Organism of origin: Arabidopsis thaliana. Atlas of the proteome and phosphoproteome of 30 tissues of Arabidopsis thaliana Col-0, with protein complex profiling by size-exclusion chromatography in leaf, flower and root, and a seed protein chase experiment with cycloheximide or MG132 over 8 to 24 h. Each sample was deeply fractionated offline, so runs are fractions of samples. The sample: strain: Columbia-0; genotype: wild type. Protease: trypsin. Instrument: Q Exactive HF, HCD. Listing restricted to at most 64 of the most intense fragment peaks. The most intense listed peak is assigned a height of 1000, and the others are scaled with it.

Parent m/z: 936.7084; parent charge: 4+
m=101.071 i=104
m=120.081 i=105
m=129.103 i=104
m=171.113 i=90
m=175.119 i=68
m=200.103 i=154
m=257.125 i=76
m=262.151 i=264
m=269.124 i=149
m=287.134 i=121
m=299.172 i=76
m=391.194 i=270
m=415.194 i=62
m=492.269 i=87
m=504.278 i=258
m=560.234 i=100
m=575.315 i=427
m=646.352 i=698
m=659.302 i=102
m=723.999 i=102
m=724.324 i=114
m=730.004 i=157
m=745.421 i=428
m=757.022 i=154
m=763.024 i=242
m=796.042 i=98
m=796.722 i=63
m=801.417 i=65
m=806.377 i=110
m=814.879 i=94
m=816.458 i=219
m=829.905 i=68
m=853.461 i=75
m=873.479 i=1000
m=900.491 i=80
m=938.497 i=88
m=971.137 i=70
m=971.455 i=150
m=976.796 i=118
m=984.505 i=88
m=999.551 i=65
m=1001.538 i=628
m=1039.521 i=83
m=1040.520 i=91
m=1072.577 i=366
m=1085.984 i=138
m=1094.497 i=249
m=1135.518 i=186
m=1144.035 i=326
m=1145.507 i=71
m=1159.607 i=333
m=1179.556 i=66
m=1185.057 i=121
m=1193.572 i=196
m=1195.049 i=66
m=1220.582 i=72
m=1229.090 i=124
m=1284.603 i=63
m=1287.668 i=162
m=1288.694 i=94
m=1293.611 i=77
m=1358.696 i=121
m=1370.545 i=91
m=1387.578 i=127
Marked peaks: 873.479 y9, 646.352 y6, 1001.538 y10, 745.421 y7, 575.315 y5, 1072.577 y11, 1159.607 y12, 1144.035 b20^2, 391.194 y3, 262.151 y2, 504.278 y4, 1094.497 b19^2, 763.024 b20^3, 816.458 y8, 1193.572 b21^2, 1135.518 b20-NH3^2, 1287.668 y13, 730.004 b19^3, 200.103 AQ internal, 269.124 AQS-H2O internal, 1085.984 b19-NH3^2, 1387.578 b12, 1229.090 b22^2, 1358.696 y14, 287.134 AQS internal, 1185.057 b21-NH3^2, 976.796 b27^3, 806.377 b14-NH3^2, 120.081 imm(F), 101.071 a1, 659.302 PEGFEV internal, 560.234 PEGFE internal, 796.042 b21^3, 814.879 b14^2, 1370.545 b12-NH3, 171.113 AV internal, 984.505 y10-NH3, 492.269 y10-H2O^2, 257.125 AQG internal, 299.172 VAQ internal, 1220.582 b22-NH3^2, 175.119 y1, 1284.603 b23-NH3^2, 415.194 QSAQ internal
Match: QMVWM[+15.9949]SHGDEAVKLPEGFEVVAQSAQGAVAALESR [favoured, 65%] / QM[+15.9949]VWMSHGDEAVKLPEGFEVVAQSAQGAVAALESR [outside chance, 35%]
The fragments leave the site open.
Protein: GMP synthase [glutamine-hydrolyzing] (At1g63660, Q9CAD1)
Protein positions: 136-170
Taxon: Arabidopsis thaliana